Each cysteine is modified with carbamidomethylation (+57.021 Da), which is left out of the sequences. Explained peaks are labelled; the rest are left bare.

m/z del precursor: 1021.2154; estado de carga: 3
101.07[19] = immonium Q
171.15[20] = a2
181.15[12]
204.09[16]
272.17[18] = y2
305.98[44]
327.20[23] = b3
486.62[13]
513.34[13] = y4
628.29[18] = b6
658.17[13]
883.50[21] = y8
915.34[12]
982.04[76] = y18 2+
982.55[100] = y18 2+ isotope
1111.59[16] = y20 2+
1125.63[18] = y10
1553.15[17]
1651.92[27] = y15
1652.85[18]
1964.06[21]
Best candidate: VVQEGDVLCVPTIGQVEILEGSPEKLPR
Probability correct: 90%
Modifications: only the fixed ones; Formula: C134H225N35O44S; Theoretical neutral mass: 3060.6165 Da; Precursor error: +2.6 ppm; Matched intensity: 69%; Cleavages seen: 9 of 27; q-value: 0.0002; Order taken from the database: V1-Q3, E4-D6, V7-L8, C9-V10, P11-I13, G14-I18, L19-E20, G21-E24, K25-L26, P27-R28

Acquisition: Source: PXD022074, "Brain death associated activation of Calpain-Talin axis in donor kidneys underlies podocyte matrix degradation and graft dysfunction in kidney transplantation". The sample was prepared from Homo sapiens. Experimental condition: run type: fraction series; material: kidney cortex biopsy, pooled; fraction: gel slice 07. Enzymatic digestion was performed using trypsin. Spectra were acquired on Q Exactive HF.